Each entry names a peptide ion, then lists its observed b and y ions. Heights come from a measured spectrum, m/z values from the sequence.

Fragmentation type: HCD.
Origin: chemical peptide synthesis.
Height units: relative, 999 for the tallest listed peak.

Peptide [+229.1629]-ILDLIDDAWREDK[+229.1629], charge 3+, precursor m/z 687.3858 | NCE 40
mz[343.254]=500 b1
mz[376.276]=509 y1
mz[388.727]=50 y4^2
mz[456.338]=200 b2
mz[481.766]=60 y5^2
mz[491.303]=200 y2
mz[517.285]=999 y6^2
mz[571.365]=989 b3
mz[574.799]=559 y7^2
mz[620.345]=350 y3
mz[632.312]=40 y8^2
mz[684.449]=519 b4
mz[688.854]=30 y9^2
mz[720.906]=30 b10^2
mz[745.396]=310 y10^2
mz[776.446]=10 y4
mz[785.427]=20 b11^2
mz[797.533]=120 b5
mz[802.910]=90 y11^2
mz[842.941]=110 b12^2
mz[859.452]=200 y12^2
mz[912.560]=210 b6
mz[962.526]=10 y5
mz[1027.587]=310 b7
mz[1033.563]=50 y6
mz[1098.624]=100 b8
mz[1148.590]=40 y7
mz[1263.617]=40 y8
mz[1376.701]=30 y9
mz[1489.785]=20 y10
mz[1604.812]=20 y11
mz[1717.896]=10 y12

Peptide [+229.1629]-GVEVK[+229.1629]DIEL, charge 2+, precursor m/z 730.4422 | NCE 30
mz[287.192]=50 b1
mz[386.260]=60 b2
mz[486.318]=100 b5^2
mz[515.303]=120 b3
mz[543.832]=999 b6^2
mz[600.374]=290 b7^2
mz[614.371]=50 b4
mz[664.895]=519 b8^2
mz[846.513]=40 y5
mz[945.582]=60 y6
mz[1074.624]=40 y7
mz[1173.693]=30 y8

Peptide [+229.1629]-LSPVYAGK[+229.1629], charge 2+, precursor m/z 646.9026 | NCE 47
mz[343.254]=999 b1
mz[376.276]=290 y1
mz[430.286]=719 b2
mz[433.297]=539 y2
mz[504.334]=450 y3
mz[527.339]=90 b3
mz[626.407]=200 b4
mz[667.398]=320 y4
mz[766.466]=40 y5
mz[789.471]=70 b5
mz[860.508]=20 b6
mz[863.519]=80 y6
mz[950.551]=30 y7

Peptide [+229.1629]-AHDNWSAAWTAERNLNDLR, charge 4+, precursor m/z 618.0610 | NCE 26
mz[277.150]=154 b3^2
mz[288.203]=768 y2
mz[334.172]=615 b4^2
mz[427.211]=461 b5^2
mz[438.266]=77 b2
mz[470.727]=307 b6^2
mz[506.246]=230 b7^2
mz[541.764]=307 b8^2
mz[550.794]=77 y9^2
mz[553.293]=154 b3
mz[601.318]=384 y10^2
mz[667.336]=230 b4
mz[694.357]=461 y11^2
mz[728.014]=77 b17^3
mz[729.876]=538 y12^2
mz[765.395]=768 y13^2
mz[808.911]=999 y14^2
mz[901.950]=230 y15^2

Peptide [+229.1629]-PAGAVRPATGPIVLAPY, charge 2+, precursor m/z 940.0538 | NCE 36
mz[182.081]=20 y1
mz[279.134]=659 y2
mz[350.171]=80 y3
mz[398.260]=30 b2
mz[455.282]=20 b3
mz[525.817]=10 b9^2
mz[526.319]=30 b4
mz[554.327]=30 b10^2
mz[602.854]=50 b11^2
mz[625.387]=30 b5
mz[659.396]=440 b12^2
mz[708.930]=999 b13^2
mz[765.472]=979 b14^2
mz[781.488]=30 b6
mz[800.990]=699 b15^2
mz[849.517]=20 b16^2
mz[1107.647]=20 b10
mz[1254.720]=10 y12
mz[1317.784]=40 b12
mz[1416.852]=70 b13
mz[1481.848]=20 y15
mz[1529.937]=60 b14
mz[1552.885]=10 y16
mz[1600.974]=130 b15

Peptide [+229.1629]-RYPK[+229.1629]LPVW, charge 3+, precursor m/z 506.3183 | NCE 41
mz[193.639]=459 b1^2
mz[205.097]=653 y1
mz[275.171]=71 b2^2
mz[304.166]=306 y2
mz[386.271]=632 b1
mz[401.218]=173 y3
mz[502.326]=999 b4^2
mz[549.335]=173 b2
mz[558.868]=693 b5^2
mz[607.395]=397 b6^2
mz[646.387]=459 b3
mz[656.929]=112 b7^2
mz[968.613]=82 y6

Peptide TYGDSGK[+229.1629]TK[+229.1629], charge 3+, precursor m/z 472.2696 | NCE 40
mz[265.118]=90 b2
mz[322.140]=20 b3
mz[376.276]=210 y1
mz[417.794]=60 y3^2
mz[446.305]=220 y4^2
mz[477.323]=210 y2
mz[489.821]=699 y5^2
mz[547.335]=190 y6^2
mz[575.845]=999 y7^2
mz[657.377]=70 y8^2

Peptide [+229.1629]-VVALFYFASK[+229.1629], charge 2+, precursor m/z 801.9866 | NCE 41
mz[329.239]=979 b1
mz[376.276]=290 y1
mz[428.307]=769 b2
mz[463.308]=370 y2
mz[499.344]=999 b3
mz[534.345]=310 y3
mz[612.428]=599 b4
mz[681.413]=260 y4
mz[759.497]=310 b5
mz[844.477]=180 y5
mz[922.560]=110 b6
mz[991.545]=110 y6
mz[1069.628]=30 b7
mz[1104.629]=50 y7
mz[1140.666]=20 b8
mz[1175.666]=50 y8
mz[1274.735]=40 y9

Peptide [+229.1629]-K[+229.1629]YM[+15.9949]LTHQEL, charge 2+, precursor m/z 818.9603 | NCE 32
mz[132.102]=94 y1
mz[389.203]=118 y3
mz[505.809]=82 b4^2
mz[526.262]=423 y4
mz[556.333]=259 b5^2
mz[587.428]=247 b1
mz[624.862]=811 b6^2
mz[627.310]=106 y5
mz[688.892]=987 b7^2
mz[740.394]=82 y6
mz[750.491]=82 b2
mz[753.413]=999 b8^2
mz[897.527]=106 b3
mz[1010.611]=129 b4
mz[1050.492]=35 y8
mz[1111.659]=270 b5
mz[1248.718]=82 b6